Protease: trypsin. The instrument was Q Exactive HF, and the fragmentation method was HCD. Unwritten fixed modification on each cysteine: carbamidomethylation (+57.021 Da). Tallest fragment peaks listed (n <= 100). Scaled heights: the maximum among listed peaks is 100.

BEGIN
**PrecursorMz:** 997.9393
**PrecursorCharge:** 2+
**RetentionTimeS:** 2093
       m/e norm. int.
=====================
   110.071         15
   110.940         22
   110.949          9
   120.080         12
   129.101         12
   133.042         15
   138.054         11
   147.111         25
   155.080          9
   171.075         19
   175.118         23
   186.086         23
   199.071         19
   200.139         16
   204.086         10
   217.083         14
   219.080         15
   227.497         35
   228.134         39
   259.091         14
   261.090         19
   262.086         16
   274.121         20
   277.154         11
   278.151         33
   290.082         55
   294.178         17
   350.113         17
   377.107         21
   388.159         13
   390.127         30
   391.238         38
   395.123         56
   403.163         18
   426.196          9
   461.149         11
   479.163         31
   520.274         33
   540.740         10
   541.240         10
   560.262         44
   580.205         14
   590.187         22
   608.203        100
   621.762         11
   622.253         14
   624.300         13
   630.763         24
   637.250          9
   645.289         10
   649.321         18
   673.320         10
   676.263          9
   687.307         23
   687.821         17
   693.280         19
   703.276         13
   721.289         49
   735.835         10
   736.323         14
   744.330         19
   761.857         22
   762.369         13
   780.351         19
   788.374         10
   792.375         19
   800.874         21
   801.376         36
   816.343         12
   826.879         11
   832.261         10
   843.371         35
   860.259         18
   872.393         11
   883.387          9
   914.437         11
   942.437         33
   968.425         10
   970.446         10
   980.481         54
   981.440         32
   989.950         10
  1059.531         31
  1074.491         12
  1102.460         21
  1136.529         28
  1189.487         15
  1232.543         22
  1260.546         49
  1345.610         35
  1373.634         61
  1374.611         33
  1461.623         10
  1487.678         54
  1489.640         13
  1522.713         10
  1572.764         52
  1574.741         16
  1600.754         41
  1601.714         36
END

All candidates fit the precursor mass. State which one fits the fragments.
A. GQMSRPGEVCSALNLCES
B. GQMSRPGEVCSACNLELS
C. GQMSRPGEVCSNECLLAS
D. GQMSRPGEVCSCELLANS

A fits best. The b and y ions that match come to 15 for A, 7 for B, 6 for C and 6 for D.

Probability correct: 99%
Fragment annotation: {"133.042": "Imm-C(cam)", "186.086": "b(2)", "217.083": "y(2)-H2O", "377.107": "y(3)-H2O", "395.123": "y(3)", "403.163": "int LCE", "560.262": "b(5)", "621.762": "b(12)-H2O++", "622.253": "y(5)", "630.763": "b(12)++", "687.307": "b(13)++", "735.835": "b(14)-NH3++", "744.330": "b(14)++", "788.374": "y(7)-H2O", "792.375": "b(15)-NH3++", "800.874": "b(15)++", "801.376": "b(15)++ M+1", "843.371": "b(8)", "872.393": "b(16)-NH3++", "942.437": "b(9)", "1102.460": "b(10)", "1189.487": "b(11)", "1232.543": "a(12)", "1260.546": "b(12)", "1373.634": "b(13)", "1487.678": "b(14)", "1600.754": "b(15)"}